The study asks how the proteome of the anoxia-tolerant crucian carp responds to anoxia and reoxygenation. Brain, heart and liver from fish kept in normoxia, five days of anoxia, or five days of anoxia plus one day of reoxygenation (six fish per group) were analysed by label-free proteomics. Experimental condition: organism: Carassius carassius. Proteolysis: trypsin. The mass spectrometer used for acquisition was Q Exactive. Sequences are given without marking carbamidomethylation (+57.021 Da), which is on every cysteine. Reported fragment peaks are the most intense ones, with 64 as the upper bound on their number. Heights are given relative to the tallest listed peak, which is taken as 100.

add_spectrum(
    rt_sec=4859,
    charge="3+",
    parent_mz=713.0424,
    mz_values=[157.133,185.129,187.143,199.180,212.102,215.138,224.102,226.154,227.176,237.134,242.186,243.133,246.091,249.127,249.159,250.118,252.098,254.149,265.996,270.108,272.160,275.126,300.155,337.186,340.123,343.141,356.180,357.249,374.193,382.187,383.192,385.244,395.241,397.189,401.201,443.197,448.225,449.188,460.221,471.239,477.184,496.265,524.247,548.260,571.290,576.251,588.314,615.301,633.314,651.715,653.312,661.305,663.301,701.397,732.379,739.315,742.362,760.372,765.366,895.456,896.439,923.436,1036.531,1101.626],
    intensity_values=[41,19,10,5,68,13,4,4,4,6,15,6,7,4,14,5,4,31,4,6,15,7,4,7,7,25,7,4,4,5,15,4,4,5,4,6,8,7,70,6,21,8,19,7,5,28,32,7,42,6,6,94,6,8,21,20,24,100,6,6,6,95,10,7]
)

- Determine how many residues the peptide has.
  The peptide is 19 residues long.

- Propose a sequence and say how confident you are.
  ALSDHHVYLEGTLLKPNMV 99%

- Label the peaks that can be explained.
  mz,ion
157.133,a2
185.129,b2
187.143,TL-CO internal
199.180,LL-CO internal
212.102,PN internal
215.138,TL internal
226.154,KP internal
227.176,LL internal
237.134,HV internal
242.186,LK internal
243.133,LE internal
246.091,NM internal
249.127,y2
254.149,b3-H2O
272.160,b3
275.126,HH internal
300.155,LEG internal
340.123,SDH internal
343.141,PNM internal
374.193,HHV internal
385.244,GTLL internal
401.201,LEGT internal
443.197,y4-NH3
460.221,y4
471.239,KPNM internal
477.184,SDHH internal
524.247,b5
571.290,y5-NH3
588.314,y5
633.314,a6
653.312,b12-H2O++
661.305,b6
701.397,y6
732.379,a7
742.362,b7-H2O
760.372,b7
923.436,b8

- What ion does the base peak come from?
  The annotation at m/z 760.372 is b7, which stands for the first 7 residues (ALSDHHV), charge 1+.

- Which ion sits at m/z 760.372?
  mz=760.372; ion=b7; description=the first 7 residues (ALSDHHV), charge 1+

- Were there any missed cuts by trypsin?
  Zero.